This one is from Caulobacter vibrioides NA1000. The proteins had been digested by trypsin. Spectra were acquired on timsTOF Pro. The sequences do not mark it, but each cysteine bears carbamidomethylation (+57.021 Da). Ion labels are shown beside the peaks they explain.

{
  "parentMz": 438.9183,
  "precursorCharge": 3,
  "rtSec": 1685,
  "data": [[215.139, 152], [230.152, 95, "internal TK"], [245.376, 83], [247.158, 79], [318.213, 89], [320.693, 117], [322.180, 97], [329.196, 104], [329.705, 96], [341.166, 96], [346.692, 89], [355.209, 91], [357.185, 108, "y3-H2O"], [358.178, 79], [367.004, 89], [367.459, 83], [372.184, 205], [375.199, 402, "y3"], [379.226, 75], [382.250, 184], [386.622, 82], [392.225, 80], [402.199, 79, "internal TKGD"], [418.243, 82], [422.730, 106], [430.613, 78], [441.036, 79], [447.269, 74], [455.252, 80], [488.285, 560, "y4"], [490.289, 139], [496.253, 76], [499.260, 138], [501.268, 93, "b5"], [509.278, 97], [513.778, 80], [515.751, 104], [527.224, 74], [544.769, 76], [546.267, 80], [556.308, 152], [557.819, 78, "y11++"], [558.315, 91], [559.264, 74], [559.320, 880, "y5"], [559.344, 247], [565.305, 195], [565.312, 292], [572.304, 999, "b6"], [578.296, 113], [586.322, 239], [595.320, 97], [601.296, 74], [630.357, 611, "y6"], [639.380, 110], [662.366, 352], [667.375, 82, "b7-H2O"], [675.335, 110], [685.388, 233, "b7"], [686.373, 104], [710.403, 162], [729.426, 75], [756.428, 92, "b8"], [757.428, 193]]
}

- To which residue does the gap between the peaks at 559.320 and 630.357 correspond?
  Gap 71.037: alanine (A), residue mass 71.037.

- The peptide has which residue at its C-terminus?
  Arginine [R].

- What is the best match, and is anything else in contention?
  {"VTKGDALAALEAR": "99%"}

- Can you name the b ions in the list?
  b5, b6, b7 and b8.

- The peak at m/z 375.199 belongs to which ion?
  m/z 375.199 is labelled y3, which refers to the last 3 residues (EAR), charge 1+.

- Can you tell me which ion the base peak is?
  The ion b6 gives the peak at m/z 572.304; it corresponds to the first 6 residues (VTKGDA), charge 1+.